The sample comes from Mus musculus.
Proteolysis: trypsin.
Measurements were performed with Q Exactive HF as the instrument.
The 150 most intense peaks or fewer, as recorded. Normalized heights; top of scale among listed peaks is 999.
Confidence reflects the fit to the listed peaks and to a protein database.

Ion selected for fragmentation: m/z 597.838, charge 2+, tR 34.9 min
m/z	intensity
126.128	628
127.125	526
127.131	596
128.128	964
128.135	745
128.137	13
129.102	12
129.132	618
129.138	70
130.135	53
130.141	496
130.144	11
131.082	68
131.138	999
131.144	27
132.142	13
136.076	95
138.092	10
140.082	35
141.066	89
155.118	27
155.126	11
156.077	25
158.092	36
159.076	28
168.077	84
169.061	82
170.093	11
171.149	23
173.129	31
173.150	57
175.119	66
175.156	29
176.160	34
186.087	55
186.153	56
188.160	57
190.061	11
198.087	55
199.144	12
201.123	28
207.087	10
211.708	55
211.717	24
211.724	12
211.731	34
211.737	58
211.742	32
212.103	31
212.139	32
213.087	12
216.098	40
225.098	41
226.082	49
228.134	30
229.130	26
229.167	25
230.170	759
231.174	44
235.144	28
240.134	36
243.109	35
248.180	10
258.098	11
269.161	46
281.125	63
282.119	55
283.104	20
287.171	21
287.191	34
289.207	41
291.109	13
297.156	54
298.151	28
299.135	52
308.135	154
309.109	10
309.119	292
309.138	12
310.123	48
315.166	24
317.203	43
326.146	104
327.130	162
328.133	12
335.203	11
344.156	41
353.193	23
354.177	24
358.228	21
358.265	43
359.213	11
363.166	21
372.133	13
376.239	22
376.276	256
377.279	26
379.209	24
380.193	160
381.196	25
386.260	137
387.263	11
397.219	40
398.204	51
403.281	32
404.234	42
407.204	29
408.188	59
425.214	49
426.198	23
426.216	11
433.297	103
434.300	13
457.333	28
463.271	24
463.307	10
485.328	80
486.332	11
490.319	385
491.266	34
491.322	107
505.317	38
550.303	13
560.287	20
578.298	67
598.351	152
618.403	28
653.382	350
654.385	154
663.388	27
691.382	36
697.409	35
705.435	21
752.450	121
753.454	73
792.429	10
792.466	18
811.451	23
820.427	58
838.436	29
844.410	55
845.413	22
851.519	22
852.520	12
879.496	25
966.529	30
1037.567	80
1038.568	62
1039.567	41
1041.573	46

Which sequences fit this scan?
- QGGTVVYGGK(tmt) (confident)

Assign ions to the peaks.
126.128 -> reporter ion; 127.125 -> reporter ion; 127.131 -> reporter ion; 128.128 -> reporter ion; 128.135 -> reporter ion; 128.137 -> reporter ion; 129.132 -> reporter ion; 129.138 -> reporter ion; 130.135 -> reporter ion; 130.141 -> reporter ion; 130.144 -> reporter ion; 131.138 -> reporter ion; 131.144 -> reporter ion; 132.142 -> reporter ion isotope; 136.076 -> immonium Y; 158.092 -> a2; 168.077 -> b2-H2O; 169.061 -> b2-NH3; 186.087 -> b2; 198.087 -> int(GGT-H2O); 216.098 -> int(GGT); 225.098 -> b3-H2O; 226.082 -> b3-NH3; 230.170 -> whole tag; 231.174 -> whole tag isotope; 243.109 -> b3; 315.166 -> int(GGTV); 326.146 -> b4-H2O; 327.130 -> b4-NH3; 328.133 -> b4-NH3 isotope; 344.156 -> b4; 358.265 -> y1-H2O; 376.276 -> y1; 377.279 -> y1 isotope; 425.214 -> b5-H2O; 426.198 -> b5-NH3; 426.216 -> b5-H2O isotope; 433.297 -> y2; 434.300 -> y2 isotope; 490.319 -> y3; 491.322 -> y3 isotope; 653.382 -> y4; 654.385 -> y4 isotope; 752.450 -> y5; 753.454 -> y5 isotope; 851.519 -> y6; 852.520 -> y6 isotope

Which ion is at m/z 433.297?
At m/z 433.297 the ion is y2, which denotes the last 2 residues (GK), charge 1+.

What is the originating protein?
Alpha-aminoadipic semialdehyde dehydrogenase (Aldh7a1, Q9DBF1), residues 391 to 400.